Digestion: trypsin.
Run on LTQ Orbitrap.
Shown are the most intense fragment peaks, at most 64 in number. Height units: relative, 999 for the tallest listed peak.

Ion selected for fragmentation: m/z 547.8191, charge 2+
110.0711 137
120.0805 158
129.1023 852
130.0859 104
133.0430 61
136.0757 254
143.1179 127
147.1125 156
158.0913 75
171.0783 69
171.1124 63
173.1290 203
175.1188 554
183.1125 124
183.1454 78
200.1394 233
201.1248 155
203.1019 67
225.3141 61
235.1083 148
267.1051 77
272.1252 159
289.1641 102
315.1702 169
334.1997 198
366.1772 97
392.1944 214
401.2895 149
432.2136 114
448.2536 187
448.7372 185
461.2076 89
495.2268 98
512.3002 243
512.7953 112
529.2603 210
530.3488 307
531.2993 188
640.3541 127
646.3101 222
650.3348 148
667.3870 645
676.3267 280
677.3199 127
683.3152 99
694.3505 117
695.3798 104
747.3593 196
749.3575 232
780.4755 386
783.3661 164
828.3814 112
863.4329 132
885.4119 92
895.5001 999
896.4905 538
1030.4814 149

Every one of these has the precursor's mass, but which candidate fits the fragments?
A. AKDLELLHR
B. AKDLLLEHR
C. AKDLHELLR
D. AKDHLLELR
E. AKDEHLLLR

Option C. Matched b and y ions per candidate: 9 for A, 9 for B, 11 for C, 7 for D and 9 for E.

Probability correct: 99%
Fragment matches: {"H immonium": 110.07, "y1-NH3": 158.09, "y1": 175.12, "b2-NH3": 183.11, "b2": 200.14, "b3": 315.17, "y5^2+": 334.20, "internal DLH": 366.18, "y3": 401.29, "y7^2+": 448.25, "y8^2+": 512.30, "y5": 667.39, "b6-NH3": 677.32, "b6": 694.35, "y6": 780.48, "y7": 895.50}